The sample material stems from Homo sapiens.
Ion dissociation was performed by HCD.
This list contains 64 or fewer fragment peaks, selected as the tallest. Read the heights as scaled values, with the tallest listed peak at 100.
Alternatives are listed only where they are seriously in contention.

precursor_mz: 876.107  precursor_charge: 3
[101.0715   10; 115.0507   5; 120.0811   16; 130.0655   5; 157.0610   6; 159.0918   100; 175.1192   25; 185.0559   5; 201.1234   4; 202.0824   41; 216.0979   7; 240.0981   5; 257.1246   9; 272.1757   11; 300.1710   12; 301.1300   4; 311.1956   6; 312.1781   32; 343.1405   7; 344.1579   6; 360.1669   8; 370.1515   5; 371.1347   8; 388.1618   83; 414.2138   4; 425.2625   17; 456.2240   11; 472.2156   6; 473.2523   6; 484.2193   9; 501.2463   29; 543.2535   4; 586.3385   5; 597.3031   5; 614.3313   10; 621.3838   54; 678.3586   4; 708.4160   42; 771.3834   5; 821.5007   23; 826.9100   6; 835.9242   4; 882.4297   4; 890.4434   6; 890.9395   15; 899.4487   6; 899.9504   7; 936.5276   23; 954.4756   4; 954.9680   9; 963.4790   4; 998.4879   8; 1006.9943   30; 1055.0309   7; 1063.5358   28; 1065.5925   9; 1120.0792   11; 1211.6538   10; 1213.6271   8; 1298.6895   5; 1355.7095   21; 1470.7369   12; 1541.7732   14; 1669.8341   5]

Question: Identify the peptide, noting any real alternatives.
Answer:
1. SNWLLSQQQADGSFQDLSPVIHR, 99%

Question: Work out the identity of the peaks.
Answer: 101.07 is Imm-Q, 120.08 is Imm-F, 159.09 is Imm-W, 175.12 is y1, 185.06 is b2-17, 201.12 is internal LS, 202.08 is b2, 216.10 is internal SQ, 257.12 is internal QQ, 272.18 is internal WL-28, 300.17 is internal WL, 301.13 is internal NW, 311.20 is y5(2+), 312.18 is y2, 344.16 is internal SQQ, 360.17 is a3, 370.15 is b3-18, 371.13 is b3-17, 388.16 is b3, 414.21 is internal NWL, 425.26 is y3, 456.22 is internal QQQA, 472.22 is internal SQQQ, 473.25 is a4, 484.22 is b4-17, 501.25 is b4, 586.34 is a5, 597.30 is b5-17, 614.33 is b5, 621.38 is y5, 678.36 is y12(2+), 708.42 is y6, 771.38 is y14(2+), 821.50 is y7, 826.91 is y15-17(2+), 890.44 is y16-18(2+), 890.94 is y16-17(2+), 899.45 is y16(2+), 899.95 is y16(2+) 13C, 936.53 is y8, 954.48 is y17-18(2+), 954.97 is y17-17(2+), 963.48 is y17(2+), 998.49 is y18-17(2+), 1006.99 is y18(2+), 1055.03 is y19-17(2+), 1063.54 is y19(2+), 1120.08 is y20(2+), 1211.65 is y10, 1298.69 is y11, 1355.71 is y12, 1470.74 is y13, 1541.77 is y14, 1669.83 is y15

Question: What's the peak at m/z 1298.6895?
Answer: The peak at m/z 1298.6895 is the ion y11, which here means the last 11 residues (SFQDLSPVIHR), charge 1+.

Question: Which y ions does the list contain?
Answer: y1, y2, y3, y5, y6, y7, y8, y10, y11, y12, y13, y14, y15, y16, y17, y18, y19 and y20.

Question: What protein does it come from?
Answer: Complement C4-B (C4B, P0C0L5), residues 1104 to 1126.

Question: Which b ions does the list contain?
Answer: b2, b3, b4 and b5.